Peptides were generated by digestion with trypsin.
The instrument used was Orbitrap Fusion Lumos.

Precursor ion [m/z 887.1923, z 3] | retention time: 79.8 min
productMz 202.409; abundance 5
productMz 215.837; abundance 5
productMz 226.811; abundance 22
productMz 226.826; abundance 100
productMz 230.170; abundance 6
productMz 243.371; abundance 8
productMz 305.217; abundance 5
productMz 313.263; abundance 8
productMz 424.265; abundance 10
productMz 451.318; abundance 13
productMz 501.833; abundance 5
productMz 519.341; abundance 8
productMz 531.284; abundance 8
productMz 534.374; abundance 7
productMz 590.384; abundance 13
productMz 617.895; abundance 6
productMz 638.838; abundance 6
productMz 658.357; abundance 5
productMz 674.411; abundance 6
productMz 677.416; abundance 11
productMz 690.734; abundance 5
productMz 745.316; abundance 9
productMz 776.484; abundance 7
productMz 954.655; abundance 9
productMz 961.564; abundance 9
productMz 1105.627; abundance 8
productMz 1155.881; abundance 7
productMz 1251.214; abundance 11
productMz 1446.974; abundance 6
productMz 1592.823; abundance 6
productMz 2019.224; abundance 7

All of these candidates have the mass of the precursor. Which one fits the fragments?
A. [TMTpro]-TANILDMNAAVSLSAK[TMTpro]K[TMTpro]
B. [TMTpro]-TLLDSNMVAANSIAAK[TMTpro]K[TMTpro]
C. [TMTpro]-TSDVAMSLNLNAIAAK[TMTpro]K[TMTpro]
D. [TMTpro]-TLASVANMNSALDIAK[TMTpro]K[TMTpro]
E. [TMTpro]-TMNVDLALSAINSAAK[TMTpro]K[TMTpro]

D, [TMTpro]-TLASVANMNSALDIAK[TMTpro]K[TMTpro]. Matched b and y ions per candidate: 2 for A, 3 for B, 2 for C, 9 for D and 2 for E.

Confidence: secure
Peak labels: y1 = 451.318, b3 = 590.384, b4 = 677.416, b7 = 961.564, y3 = 954.655, b2 = 519.341, b5 = 776.484, y4(2+) = 534.374, b13 = 1592.823, y14(3+) = 690.734